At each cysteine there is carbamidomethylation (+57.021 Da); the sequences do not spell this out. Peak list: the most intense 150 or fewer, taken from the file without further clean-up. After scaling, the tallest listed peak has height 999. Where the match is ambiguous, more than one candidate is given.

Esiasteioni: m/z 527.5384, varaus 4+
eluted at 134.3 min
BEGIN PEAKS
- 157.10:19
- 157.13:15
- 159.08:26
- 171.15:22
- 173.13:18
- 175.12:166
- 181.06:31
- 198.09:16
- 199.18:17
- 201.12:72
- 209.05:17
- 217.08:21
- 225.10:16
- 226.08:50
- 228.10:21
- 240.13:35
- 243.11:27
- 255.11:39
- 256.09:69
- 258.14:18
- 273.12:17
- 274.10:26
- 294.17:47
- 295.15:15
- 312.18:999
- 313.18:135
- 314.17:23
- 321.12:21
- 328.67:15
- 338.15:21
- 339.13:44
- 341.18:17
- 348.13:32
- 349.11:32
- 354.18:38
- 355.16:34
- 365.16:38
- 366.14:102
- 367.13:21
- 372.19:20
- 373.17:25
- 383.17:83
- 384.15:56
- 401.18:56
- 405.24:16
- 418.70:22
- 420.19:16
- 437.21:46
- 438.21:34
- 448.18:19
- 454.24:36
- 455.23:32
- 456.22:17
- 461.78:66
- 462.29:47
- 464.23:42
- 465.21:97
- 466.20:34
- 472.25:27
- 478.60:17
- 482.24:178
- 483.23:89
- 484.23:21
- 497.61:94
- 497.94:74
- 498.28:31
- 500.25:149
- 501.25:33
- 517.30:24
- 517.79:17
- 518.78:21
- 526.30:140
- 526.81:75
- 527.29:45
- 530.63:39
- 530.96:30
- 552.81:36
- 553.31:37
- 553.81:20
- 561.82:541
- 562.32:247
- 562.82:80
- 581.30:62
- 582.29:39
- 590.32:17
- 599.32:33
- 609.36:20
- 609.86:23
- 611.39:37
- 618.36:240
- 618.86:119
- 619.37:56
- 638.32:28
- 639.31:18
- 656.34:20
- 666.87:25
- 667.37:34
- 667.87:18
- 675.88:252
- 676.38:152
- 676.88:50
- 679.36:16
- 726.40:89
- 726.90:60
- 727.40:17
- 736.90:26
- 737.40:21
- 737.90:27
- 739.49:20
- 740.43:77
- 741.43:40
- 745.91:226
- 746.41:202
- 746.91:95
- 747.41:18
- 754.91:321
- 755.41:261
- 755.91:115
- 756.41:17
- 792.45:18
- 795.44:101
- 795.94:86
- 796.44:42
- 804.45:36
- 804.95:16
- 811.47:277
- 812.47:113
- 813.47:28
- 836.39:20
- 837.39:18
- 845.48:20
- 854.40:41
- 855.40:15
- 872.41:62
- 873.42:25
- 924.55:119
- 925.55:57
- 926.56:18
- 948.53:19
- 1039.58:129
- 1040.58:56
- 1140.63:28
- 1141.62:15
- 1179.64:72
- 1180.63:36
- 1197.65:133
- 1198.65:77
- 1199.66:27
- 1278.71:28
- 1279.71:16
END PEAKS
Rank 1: QNGTVVGTDIAELLLRDHR
Confidence: 99%
Modified residues: none
Elemental formula: C89H151N29O30
Mass error: +3.0 ppm
Share of listed intensity explained: 67%
From protein: Protein transport protein Sec16A (SEC16A, O15027)
Protein's organism: Homo sapiens
Peak annotations:
int. VG	157.10
int. GT	159.08
int. TV-CO	173.13
y1	175.12
int. TV	201.12
int. TD	217.08
b2-H2O	225.10
b2-NH3	226.08
int. GTV-H2O	240.13
b2	243.11
int. NGT-H2O	255.11
int. GTD-H2O	256.09
int. GTV	258.14
int. NGT	273.12
int. GTD	274.10
y2-H2O	294.17
y2-NH3	295.15
y2	312.18
y2 iso1	313.18
int. NGTV	372.19
int. VGTD	373.17
b4-H2O	383.17
b4-NH3	384.15
b4	401.18
y6^2	405.24
y7^2	461.78
y7^2 iso1	462.29
a5	472.25
b5-H2O	482.24
b5	500.25
b5 iso1	501.25
y8-H2O^2	517.30
y8-NH3^2	517.79
y9-H2O^2	552.81
y9-NH3^2	553.31
y9-NH3^2 iso1	553.81
y9^2	561.82
y9^2 iso1	562.32
y9^2 iso2	562.82
b6-H2O	581.30
b6-NH3	582.29
b6	599.32
y10-H2O^2	609.36
y10-NH3^2	609.86
y10^2	618.36
y10^2 iso1	618.86
y10^2 iso2	619.37
b7-H2O	638.32
b7-NH3	639.31
b7	656.34
y11-H2O^2	666.87
y11-NH3^2	667.37
y11-NH3^2 iso1	667.87
y11^2	675.88
y11^2 iso1	676.38
y11^2 iso2	676.88
y5-NH3	679.36
y12^2	726.40
y12^2 iso1	726.90
y12^2 iso2	727.40
y13-H2O^2	745.91
y13-H2O^2 iso1	746.41
y13-H2O^2 iso2	746.91
y13-H2O^2 iso3	747.41
y13^2	754.91
y13^2 iso1	755.41
y13^2 iso2	755.91
y13^2 iso3	756.41
y6-NH3	792.45
y14-H2O^2	795.44
y14-H2O^2 iso1	795.94
y14-H2O^2 iso2	796.44
y14^2	804.45
y14^2 iso1	804.95
b9-H2O	854.40
b9-H2O iso1	855.40
b9	872.41

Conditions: Source organism: Homo sapiens. Conditions of this sample: strain: HEK293T; material: cells. Proteolytic enzyme: trypsin. Fragmentation was done with HCD.